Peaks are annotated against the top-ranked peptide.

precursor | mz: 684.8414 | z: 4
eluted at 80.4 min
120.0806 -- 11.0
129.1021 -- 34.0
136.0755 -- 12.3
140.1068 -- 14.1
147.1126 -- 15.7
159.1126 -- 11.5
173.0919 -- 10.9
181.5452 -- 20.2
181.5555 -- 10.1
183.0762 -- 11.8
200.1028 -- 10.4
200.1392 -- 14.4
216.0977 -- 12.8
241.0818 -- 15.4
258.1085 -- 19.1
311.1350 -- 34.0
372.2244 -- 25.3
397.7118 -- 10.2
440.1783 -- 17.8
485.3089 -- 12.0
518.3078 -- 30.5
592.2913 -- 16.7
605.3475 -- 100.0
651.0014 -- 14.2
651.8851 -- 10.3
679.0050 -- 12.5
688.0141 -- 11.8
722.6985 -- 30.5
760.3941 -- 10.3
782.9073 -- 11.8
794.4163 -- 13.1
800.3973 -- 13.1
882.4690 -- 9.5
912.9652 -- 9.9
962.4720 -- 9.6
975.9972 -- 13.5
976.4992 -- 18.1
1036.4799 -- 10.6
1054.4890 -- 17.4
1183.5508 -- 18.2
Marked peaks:
ion	m/z
b3-H2O	311.1350
y1-H2O	129.1021
y20+++	722.6985
y3	372.2244
y18++ isotope	976.4992
b4-H2O	440.1783
y1	147.1126
y18+++	651.0014
y18++	975.9972
y7	794.4163
y4	485.3089
b2-H2O	183.0762
y14++	782.9073
a2	173.0919
y21+++	760.3941
y7++	397.7118
Candidate: EAQELSQN(+0.98)SAIKQDAQSLHGDIPQK
Posterior probability: 0.80
Other possibilities: none of these, 0.20

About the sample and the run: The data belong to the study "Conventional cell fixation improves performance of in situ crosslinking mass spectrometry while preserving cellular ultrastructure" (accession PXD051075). The study covers Escherichia coli and Homo sapiens. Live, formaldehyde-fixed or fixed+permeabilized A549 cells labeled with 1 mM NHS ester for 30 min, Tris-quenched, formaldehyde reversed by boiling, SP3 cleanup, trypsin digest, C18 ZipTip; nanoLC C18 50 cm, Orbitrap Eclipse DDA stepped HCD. Experimental condition: strain: A549; material: cells; treatment: no fixation; dose: 1 mM labeling reagent; time: 30 min labeling; medium: Ham's F-12K with 10% FBS. Protease used: trypsin. Instrument = Orbitrap Eclipse; fragmentation = HCD.